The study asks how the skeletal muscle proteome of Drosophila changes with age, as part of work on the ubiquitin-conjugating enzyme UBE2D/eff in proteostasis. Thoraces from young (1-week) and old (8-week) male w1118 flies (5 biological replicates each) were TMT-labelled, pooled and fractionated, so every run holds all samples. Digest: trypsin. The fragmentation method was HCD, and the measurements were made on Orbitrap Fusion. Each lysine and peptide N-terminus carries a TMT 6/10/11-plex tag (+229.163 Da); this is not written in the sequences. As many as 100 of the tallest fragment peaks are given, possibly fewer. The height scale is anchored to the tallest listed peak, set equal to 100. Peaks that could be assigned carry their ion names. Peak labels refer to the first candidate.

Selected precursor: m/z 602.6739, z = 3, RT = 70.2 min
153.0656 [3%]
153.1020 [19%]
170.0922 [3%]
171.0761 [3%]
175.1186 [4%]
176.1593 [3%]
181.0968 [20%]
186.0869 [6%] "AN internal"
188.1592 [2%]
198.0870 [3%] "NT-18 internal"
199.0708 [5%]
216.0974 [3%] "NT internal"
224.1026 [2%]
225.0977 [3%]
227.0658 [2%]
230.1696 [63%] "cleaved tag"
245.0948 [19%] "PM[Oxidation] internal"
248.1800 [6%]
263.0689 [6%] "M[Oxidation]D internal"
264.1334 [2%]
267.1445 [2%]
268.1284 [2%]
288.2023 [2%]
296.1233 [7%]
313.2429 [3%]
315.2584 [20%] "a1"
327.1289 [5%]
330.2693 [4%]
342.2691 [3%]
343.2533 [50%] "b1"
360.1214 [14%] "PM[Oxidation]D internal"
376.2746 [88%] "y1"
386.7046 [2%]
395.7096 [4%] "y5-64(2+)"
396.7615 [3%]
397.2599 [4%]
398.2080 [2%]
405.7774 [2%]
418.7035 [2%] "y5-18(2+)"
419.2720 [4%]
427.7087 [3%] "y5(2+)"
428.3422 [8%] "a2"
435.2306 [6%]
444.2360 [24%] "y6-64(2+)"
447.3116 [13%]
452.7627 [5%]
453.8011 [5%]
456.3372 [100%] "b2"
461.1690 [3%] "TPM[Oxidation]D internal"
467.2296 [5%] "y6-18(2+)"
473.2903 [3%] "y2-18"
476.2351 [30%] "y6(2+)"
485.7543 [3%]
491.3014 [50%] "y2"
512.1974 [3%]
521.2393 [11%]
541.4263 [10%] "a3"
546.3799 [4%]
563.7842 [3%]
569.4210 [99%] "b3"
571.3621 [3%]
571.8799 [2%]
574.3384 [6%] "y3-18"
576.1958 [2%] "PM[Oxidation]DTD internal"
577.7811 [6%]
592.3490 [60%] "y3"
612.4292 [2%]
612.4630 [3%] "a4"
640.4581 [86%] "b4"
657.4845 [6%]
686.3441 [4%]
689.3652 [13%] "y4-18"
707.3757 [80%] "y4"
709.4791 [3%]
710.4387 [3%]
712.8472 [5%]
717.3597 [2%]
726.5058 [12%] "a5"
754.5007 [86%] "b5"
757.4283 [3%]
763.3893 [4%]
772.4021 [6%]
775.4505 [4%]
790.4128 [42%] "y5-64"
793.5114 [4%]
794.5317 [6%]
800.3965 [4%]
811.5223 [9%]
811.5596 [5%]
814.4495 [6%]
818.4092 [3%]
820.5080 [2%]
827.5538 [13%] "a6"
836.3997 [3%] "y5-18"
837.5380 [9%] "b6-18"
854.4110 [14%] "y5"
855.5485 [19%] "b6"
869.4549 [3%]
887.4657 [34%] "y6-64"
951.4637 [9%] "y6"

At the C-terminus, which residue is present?
Lysine, written K.

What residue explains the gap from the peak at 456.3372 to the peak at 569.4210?
The distance between the peaks is 113.0838, which fits the residue mass of leucine or isoleucine (L/I), 113.0841.

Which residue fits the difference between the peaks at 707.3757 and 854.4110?
The difference is 147.0353, which corresponds to methionine (M) with oxidation, residue mass 147.0354.

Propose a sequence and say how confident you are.
ILIANTPM[Oxidation]DTDK [0.99]